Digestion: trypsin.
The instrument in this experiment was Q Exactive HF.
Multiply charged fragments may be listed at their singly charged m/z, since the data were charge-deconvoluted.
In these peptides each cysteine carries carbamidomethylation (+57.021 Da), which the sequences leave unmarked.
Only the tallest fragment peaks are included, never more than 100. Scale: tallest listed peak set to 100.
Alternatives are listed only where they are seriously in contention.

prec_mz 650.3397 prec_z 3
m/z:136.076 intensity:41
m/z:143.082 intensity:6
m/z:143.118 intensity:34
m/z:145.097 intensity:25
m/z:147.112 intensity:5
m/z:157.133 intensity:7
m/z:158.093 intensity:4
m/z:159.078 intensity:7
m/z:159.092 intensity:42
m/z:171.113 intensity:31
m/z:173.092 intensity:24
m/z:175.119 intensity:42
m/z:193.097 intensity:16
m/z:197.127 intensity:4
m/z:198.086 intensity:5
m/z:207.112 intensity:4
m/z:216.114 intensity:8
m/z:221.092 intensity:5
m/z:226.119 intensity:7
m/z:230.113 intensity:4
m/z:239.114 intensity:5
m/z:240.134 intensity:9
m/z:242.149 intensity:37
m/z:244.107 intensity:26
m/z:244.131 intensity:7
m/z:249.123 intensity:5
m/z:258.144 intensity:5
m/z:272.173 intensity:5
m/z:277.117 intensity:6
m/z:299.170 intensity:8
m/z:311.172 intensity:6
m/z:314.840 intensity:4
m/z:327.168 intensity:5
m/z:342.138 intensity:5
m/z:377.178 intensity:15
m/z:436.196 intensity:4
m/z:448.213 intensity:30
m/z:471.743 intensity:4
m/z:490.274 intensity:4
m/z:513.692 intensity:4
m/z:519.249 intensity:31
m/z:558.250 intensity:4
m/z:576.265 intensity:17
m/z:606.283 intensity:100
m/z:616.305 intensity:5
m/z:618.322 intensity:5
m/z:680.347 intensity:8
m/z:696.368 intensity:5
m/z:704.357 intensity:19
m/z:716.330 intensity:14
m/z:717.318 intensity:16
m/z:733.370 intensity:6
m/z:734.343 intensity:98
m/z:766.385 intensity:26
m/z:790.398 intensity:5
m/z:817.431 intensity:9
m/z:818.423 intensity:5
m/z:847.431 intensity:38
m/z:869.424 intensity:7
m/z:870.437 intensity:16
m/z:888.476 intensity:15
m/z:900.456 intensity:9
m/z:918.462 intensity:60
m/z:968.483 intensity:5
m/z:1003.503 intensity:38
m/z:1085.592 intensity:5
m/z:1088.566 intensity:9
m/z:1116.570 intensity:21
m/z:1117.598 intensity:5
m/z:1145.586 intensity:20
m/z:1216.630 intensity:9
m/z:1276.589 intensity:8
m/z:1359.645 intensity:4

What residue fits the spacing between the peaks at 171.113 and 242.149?
Delta = 71.036; match: alanine (A) (residue mass 71.037).

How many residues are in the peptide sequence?
Number of residues: 21.

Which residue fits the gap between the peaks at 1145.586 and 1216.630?
Observed 71.044, residue mass 71.037, matched to alanine (A).

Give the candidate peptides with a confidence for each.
{"AVAFTGSVAGGLAIQSAASDR": 0.99}

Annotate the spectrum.
y(6)+ 606.283, y(7)+ 734.343, b(11)+ 918.462, y(1)+ 175.119, y(8)+ 847.431, b(3)+ 242.149, a(2)+ 143.118, y(5)+ 519.249, b(2)+ 171.113, y(4)+ 448.213, y(12)+ 1145.586, y(7)-NH3+ 717.318, y(3)+ 377.178, y(7)-H2O+ 716.330, b(11)-H2O+ 900.456, int SVA-H2O 240.134, y(11)+ 1088.566, y(13)+ 1216.630, int AGGL 299.170, int TG 159.078, int GSV-H2O 226.119, int GSV 244.131, int AA 143.082, int FT 249.123, int SVA 258.144, b(7)-H2O+ 616.305, b(5)+ 490.274, y(1)-NH3+ 158.093, int SAA 230.113

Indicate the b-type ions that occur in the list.
b2, b3, b5 and b11.

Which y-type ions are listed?
y1, y3, y4, y5, y6, y7, y8, y11, y12 and y13.

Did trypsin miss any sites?
None were missed.

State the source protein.
aldehyde dehydrogenase (NAD(+)) (BJF96_g5385, A0AA45ALE7), residues 206 to 226; number of other genes with the same peptide: 1.